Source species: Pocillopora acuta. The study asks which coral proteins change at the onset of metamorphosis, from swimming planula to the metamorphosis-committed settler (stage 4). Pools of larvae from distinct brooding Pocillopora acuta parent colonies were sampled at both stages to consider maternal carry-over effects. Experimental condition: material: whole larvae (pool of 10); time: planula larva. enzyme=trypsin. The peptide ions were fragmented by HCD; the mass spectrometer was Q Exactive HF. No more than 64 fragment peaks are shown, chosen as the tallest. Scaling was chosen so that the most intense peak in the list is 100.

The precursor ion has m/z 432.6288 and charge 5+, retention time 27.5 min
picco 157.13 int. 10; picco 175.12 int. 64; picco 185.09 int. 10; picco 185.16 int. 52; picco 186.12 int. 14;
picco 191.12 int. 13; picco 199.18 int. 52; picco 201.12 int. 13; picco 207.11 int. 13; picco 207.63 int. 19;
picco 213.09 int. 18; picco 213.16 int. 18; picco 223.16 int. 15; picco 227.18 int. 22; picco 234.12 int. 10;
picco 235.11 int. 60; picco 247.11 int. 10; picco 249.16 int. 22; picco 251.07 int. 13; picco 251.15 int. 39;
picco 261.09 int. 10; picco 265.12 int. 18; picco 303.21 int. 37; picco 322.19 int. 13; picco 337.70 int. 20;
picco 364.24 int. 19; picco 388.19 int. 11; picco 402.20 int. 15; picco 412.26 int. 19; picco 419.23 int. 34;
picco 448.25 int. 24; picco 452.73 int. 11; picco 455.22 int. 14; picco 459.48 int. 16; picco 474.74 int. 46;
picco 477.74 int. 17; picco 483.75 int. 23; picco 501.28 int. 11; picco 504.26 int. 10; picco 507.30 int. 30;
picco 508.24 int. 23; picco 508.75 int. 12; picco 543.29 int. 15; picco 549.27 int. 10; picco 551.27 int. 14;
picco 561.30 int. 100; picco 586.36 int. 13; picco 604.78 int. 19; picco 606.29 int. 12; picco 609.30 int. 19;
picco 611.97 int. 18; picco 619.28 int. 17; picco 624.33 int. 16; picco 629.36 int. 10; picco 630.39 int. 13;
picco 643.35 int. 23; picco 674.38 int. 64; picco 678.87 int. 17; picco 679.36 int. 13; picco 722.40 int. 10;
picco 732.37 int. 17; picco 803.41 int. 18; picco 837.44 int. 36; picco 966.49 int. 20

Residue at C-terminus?
Residue: arginine (R).

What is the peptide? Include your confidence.
VILHLKDDQMEYLEEKR (0.99)

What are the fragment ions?
175.12 -> y1 | 185.16 -> a2 | 199.18 -> internal-IL-CO | 207.63 -> y3-H2O++ | 213.16 -> b2 | 223.16 -> internal-LH-CO | 227.18 -> internal-IL | 251.15 -> internal-LH | 261.09 -> internal-ME | 303.21 -> y2 | 337.70 -> y5++ | 364.24 -> internal-ILH | 419.23 -> y6++ | 474.74 -> y7-H2O++ | 483.75 -> y7++ | 543.29 -> y4-H2O | 549.27 -> y8++ | 561.30 -> y4 | 604.78 -> y9-NH3++ | 611.97 -> y14+++ | 674.38 -> y5 | 837.44 -> y6 | 966.49 -> y7

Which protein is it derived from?
Histidine kinase/HSP90-like ATPase domain-containing protein (pdam_00020440, A0A3M6UM75, Pocillopora damicornis), residues 185 to 201 (shared; other genes: 1).

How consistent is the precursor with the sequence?
The m/z should be 432.6291 in theory, so the error is -0.7 ppm.